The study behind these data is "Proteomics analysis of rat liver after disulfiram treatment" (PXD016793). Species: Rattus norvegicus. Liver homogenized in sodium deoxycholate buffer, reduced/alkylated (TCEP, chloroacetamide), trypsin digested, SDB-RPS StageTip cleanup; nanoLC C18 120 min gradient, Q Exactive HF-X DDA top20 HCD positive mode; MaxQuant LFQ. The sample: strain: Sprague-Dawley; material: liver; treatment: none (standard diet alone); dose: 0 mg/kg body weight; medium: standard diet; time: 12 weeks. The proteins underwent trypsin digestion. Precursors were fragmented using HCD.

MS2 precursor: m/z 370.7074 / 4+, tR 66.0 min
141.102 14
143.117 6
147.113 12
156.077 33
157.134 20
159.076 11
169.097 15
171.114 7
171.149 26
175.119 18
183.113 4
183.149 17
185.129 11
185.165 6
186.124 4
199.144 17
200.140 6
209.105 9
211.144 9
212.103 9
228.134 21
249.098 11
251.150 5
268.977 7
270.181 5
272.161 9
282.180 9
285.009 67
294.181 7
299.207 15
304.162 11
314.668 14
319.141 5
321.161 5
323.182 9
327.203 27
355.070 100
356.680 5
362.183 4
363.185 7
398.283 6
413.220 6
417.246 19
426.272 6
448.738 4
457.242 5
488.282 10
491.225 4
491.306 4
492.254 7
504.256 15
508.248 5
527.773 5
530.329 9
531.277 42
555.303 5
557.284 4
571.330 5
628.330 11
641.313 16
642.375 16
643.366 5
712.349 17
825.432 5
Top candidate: VVAGVASALAHK[Carbamidomethyl]YH
Match probability: 0.85
Not ruled out: something else (confidence 0.15)
Elemental formula: C67H106N20O18
Theoretical neutral mass: 1478.7994 Da
Precursor mass error: +0.7 ppm
Share of listed intensity explained: 31%
Backbone bonds with an ion: 12 of 13
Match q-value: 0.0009
Measured neutral mass: 1478.800 Da
Fragment ions: y1 at 156.08; a2 at 171.15; b2 at 199.14; VAG internal at 228.13; b3 at 270.18; SAL internal at 272.16; a4 at 299.21; y2 at 319.14; y4²⁺ at 321.16; b4 at 327.20; y5²⁺ at 356.68; y6²⁺ at 413.22; b5 at 426.27; y7²⁺ at 448.74; y8²⁺ at 492.25; y3 at 504.26; y9²⁺ at 527.77; AHK[Carbamidomethyl]Y internal at 557.28; y4 at 641.31; y5 at 712.35; y6 at 825.43